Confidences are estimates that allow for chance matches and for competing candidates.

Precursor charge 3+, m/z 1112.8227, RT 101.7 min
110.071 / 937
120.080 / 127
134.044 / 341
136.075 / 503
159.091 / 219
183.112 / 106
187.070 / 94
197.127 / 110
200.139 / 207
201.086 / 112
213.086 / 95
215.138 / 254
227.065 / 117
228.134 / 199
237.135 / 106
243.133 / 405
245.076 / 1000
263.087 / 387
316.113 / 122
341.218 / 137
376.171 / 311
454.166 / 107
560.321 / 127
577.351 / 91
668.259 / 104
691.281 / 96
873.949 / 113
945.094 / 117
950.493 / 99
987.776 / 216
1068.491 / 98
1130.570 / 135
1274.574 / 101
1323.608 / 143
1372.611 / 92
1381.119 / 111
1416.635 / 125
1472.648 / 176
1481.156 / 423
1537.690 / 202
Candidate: QVLVHWGFYPDSYDTWVHSNDVDAEIED (fairly high)
Modifications: none | Chemical formula: C152H206N36O50 | Precursor mass error: -6.6 ppm | Explained intensity: 86% | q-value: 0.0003 | Source protein: SWI/SNF complex subunit SMARCC1 (SMARCC1, Q92922) | Position in protein: 228-255 | Species: Homo sapiens | Observed mass: 3335.446 Da | Order not fixed by the main ion series: Q1-V2, V4-Y9, P10-V22
Peak assignments: H immonium = 110.07, F immonium = 120.08, y1 = 134.04, Y immonium = 136.08, W immonium = 159.09, DA internal = 187.07, a2 = 200.14, AE internal = 201.09, PD internal = 213.09, EI-CO internal = 215.14, b2 = 228.13, VH internal = 237.14, EI internal = 243.13, y2-H2O = 245.08, y2 = 263.09, DAE internal = 316.11, b3 = 341.22, y3 = 376.17, HSND internal = 454.17, b5-NH3 = 560.32, y6 = 691.28, b8-NH3 = 950.49, b9 = 1130.57, b22++ = 1323.61, b23-NH3++ = 1372.61, b23++ = 1381.12, b24++ = 1416.64, b25-NH3++ = 1472.65, b25++ = 1481.16, b26++ = 1537.69

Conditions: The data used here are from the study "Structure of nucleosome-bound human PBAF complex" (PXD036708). The sample under study is from Homo sapiens. Experimental condition: strain: Expi293F; material: purified recombinant PBAF complex bound to acetylated nucleosome; treatment: DSS cross-linking with ADP-BeF3. Proteins were digested with trypsin. Instrument: Q Exactive; fragmentation: HCD.